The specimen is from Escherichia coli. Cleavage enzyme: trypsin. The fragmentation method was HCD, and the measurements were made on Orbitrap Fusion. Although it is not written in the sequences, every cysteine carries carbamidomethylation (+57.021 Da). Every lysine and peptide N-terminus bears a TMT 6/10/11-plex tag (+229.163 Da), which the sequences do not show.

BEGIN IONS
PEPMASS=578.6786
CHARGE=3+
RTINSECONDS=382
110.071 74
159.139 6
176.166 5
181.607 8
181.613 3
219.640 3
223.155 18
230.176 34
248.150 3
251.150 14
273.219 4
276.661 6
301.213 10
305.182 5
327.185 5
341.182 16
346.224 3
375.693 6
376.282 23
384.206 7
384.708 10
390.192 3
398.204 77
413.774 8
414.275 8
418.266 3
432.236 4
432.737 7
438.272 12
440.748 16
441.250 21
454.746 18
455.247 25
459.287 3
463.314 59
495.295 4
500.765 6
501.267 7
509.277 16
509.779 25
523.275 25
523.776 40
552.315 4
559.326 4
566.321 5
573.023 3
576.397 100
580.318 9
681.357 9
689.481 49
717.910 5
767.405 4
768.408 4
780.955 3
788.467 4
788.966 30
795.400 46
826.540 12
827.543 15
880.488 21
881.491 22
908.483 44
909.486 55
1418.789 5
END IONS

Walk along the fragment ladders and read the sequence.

With m/z 578.6786 and charge 3+, the precursor has a neutral mass of 1733.014 Da.

y fragments, read from the C-terminus, starting with one water and one proton (19.018):
y1 376.282: +357.264 = K(+229.16)
y2 463.314: +87.032 = S
y3 576.397: +113.083 = L/I
y4 689.481: +113.084 = L/I
y5 826.540: +137.059 = H
Step from the last y ion to MH+: 907.48 = an unassigned stretch

From the N-terminus, the b series, with one proton (1.007) as its origin:
b1 301.213: +300.206 = A with the terminal +229.16
b2 438.272: +137.059 = H
b3 495.295: +57.023 = G
b4 552.315: +57.020 = G
b5 681.357: +129.042 = E
b6 795.400: +114.043 = N
b7 908.483: +113.083 = L/I

So the match is AHGGENIHIISK, and its mass works out to 1732.999 Da. The mass differences alone cannot distinguish L from I.

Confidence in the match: 99%
Peak identities:
y1	376.282
y2	463.314
y3	576.397
y4	689.481
y5	826.540
y5^2	413.774
b1	301.213
b2	438.272
b2^2	219.640
b3	495.295
b3^2	248.150
b4	552.315
b4^2	276.661
b5	681.357
b5^2	341.182
b6	795.400
b6^2	398.204
b7	908.483
b7^2	454.746
b8^2	523.275
y2-H2O^2	223.155
a1	273.219
a6	767.405
a7	880.488
IH internal	251.150
imm. H	110.071
y5^2+i	414.275
a7+i	881.491